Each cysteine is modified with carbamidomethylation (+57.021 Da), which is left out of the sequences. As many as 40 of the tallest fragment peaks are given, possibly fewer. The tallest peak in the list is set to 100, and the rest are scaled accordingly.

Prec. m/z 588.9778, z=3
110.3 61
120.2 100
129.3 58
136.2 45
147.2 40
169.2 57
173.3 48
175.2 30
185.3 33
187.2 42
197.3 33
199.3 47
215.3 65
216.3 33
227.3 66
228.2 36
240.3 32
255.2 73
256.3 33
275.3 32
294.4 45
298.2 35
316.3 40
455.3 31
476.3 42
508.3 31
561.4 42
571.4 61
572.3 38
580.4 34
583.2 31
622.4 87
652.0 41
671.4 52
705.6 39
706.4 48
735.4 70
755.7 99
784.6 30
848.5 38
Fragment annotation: {"147.2": "y1 +K", "294.4": "y2 +M(+15.99)", "508.3": "y4 +TL", "622.4": "y5 +N", "735.4": "y6 +I", "848.5": "y7 +L", "652.0": "y12^2", "215.3": "b2 +VD", "316.3": "b3 +T", "187.2": "a2", "583.2": "p-H2O^3", "120.2": "imm F"}
Best candidate: VDTFPAASQLINTLM(+15.99)K
Assignment confidence: 0.99
PTMs: oxidation on M15 | Formula: C78H129N19O25S | Theoretical neutral mass: 1763.9128 Da | Mass error: -0.7 ppm | Explained intensity: 33% | Bond coverage: 9 of 15 | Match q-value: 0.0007

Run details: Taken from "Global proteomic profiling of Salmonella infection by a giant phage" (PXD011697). The material is from Salmonella phage SPN3US. Conditions of this sample: material: cells; medium: M9CA medium with glucose. Peptides were produced with trypsin as the protease. Instrument for these spectra: Orbitrap Fusion Lumos. Fragments were measured at unit resolution, so match them within 0.5 m/z.